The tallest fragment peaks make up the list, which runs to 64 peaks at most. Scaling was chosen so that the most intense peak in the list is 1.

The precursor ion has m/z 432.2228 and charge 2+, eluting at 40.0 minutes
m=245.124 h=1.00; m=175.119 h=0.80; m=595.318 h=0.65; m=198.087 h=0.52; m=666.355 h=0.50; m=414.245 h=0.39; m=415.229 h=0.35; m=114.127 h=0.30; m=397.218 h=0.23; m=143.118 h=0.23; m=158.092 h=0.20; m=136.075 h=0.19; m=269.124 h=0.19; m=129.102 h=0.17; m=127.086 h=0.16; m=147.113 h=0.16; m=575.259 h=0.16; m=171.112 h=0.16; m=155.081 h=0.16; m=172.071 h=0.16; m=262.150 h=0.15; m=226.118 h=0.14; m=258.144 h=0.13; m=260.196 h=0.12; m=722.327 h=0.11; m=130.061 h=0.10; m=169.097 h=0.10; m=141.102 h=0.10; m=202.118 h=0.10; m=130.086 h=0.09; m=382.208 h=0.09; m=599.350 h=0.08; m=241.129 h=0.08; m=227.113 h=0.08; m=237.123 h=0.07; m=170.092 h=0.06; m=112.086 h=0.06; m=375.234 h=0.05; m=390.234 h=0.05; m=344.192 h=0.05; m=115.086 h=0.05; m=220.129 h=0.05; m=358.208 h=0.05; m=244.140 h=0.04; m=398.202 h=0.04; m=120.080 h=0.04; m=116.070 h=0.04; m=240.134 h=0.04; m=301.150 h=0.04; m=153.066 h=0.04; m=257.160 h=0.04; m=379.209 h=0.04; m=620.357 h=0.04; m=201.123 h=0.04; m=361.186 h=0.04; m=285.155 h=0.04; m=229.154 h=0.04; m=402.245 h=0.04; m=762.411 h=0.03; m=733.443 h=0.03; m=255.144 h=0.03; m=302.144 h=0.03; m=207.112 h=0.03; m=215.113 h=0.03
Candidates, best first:
  (carb)-GPAYGLSR (99%)
Calculated mass: 862.4297 Da | Backbone bonds with an ion: 6 of 7 | Observed mass: 862.431 Da
Peak annotations: 175.119 = y1, 262.150 = y2, 375.234 = y3, 595.318 = y5, 666.355 = y6, 382.208 = y7++, 198.087 = b2, 269.124 = b3, 158.092 = y1-NH3, 244.140 = y2-H2O, 245.124 = y2-NH3, 358.208 = y3-NH3, 414.245 = y4-H2O, 415.229 = y4-NH3, 170.092 = a2, 241.129 = a3, 141.102 = internal PA-CO, 143.118 = internal GL-CO, 169.097 = internal PA, 171.112 = internal GL, 201.123 = internal LS, 240.134 = internal GLS-H2O, 258.144 = internal GLS, 112.086 = immonium R-NH3, 136.075 = immonium Y

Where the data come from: The sample was obtained from Homo sapiens. Sample conditions: clinical group: histologically normal; time: adult; material: CD8+ T cells; extract: basic reversed-phase peptide fractionation; method: basic reversed-phase fractionation, LTQ Orbitrap Elite; fraction: 24. The digestion used trypsin. The data were collected using HCD fragmentation.